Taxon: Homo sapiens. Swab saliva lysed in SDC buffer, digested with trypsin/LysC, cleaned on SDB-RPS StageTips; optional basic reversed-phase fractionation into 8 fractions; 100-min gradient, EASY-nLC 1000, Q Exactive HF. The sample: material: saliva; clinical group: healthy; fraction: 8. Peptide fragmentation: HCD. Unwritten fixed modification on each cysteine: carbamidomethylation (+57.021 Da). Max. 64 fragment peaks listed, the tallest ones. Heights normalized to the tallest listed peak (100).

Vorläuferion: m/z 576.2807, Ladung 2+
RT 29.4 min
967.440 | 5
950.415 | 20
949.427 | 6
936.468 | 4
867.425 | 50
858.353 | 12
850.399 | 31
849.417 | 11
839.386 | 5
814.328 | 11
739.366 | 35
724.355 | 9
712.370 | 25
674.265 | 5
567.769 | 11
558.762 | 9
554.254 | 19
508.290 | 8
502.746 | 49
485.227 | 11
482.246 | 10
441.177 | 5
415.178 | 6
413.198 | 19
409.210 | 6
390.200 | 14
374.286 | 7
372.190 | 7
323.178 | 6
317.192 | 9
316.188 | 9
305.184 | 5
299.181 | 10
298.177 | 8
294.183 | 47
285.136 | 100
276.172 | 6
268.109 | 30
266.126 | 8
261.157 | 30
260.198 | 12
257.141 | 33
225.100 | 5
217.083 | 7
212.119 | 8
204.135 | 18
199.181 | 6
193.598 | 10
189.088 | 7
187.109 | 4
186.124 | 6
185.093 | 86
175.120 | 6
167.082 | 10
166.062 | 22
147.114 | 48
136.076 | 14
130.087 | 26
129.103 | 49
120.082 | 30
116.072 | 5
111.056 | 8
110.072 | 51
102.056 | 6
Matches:
- FHQYSVEGGK [0.99]
Mods: none
Formula: C52H74N14O16
Mass error: +5.3 ppm
Share of listed intensity explained: 56%
Bond coverage: 7 of 9
Protein match: Protein S100-A14 (S100A14, Q9HCY8)
Position in protein: 29-38
Species: Homo sapiens
Observed mass: 1150.547 Da
Residues the ladder does not order: Y4-V6
What each peak is: 285.136 is b2, 110.072 is imm(H), 867.425 is y8, 129.103 is y1-18, 502.746 is y9^2, 147.114 is y1, 739.366 is y7, 257.141 is a2, 850.399 is y8-17, 261.157 is y3, 120.082 is imm(F), 130.087 is y1-17, 413.198 is b3, 204.135 is y2, 390.200 is y4, 136.076 is imm(Y), 849.417 is y8-18, 567.769 is parent-17^2, 266.126 is internal HQ, 372.190 is y4-18, 102.056 is imm(E), 186.124 is y2-18, 187.109 is y2-17